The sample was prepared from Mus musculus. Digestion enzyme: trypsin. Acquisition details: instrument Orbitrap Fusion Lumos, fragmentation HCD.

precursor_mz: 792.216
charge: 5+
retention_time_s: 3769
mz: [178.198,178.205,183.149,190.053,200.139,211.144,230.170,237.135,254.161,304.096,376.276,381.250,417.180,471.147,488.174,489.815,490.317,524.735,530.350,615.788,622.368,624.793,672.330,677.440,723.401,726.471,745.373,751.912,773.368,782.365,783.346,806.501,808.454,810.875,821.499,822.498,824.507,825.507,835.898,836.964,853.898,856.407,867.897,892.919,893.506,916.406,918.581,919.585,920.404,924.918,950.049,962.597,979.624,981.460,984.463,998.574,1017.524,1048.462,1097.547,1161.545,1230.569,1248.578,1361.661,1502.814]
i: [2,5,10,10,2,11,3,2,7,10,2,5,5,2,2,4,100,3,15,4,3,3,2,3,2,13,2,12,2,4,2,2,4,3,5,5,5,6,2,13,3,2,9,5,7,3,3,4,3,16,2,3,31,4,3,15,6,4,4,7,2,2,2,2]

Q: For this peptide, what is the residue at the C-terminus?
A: Lysine, K.

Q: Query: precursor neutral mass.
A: The value is 3956.044 Da, the product of (m/z − 1.00728) and 5.

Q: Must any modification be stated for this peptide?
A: Yes, the peptide is modified: acetylation on the N-terminus, oxidation on M1 and a TMT 6/10/11-plex tag on K35.

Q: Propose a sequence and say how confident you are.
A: (ac)-M(ox)NLSAAHHQISLSDGNNIPLIGLGTYSDPRPVPGK(tmt)
Confidence in the match: very high

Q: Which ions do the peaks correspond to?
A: 376.28 -> y1 | 530.35 -> y3 | 726.47 -> y5 | 979.62 -> y7 | 490.32 -> y7^2+ | 723.40 -> y11^2+ | 1502.81 -> y12 | 751.91 -> y12^2+ | 808.45 -> y13^2+ | 836.96 -> y14^2+ | 893.51 -> y15^2+ | 950.05 -> y16^2+ | 998.57 -> y17^2+ | 190.05 -> b1 | 304.10 -> b2 | 417.18 -> b3 | 783.35 -> b7 | 920.40 -> b8 | 1048.46 -> b9 | 524.74 -> b9^2+ | 1161.55 -> b10 | 1248.58 -> b11 | 624.79 -> b11^2+ | 1361.66 -> b12 | 782.37 -> b14^2+ | 810.88 -> b15^2+ | 867.90 -> b16^2+ | 924.92 -> b17^2+ | 981.46 -> b18^2+ | 962.60 -> y7-17 | 856.41 -> b8-64 | 984.46 -> b9-64 | 1097.55 -> b10-64 | 1230.57 -> b11-18 | 615.79 -> b11-18^2+ | 672.33 -> b12-18^2+ | 916.41 -> b17-17^2+ | 183.15 -> internal IP-28 | 211.14 -> internal IP | 254.16 -> internal PR | 381.25 -> internal PLIG | 230.17 -> whole tag

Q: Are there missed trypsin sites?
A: Zero missed sites.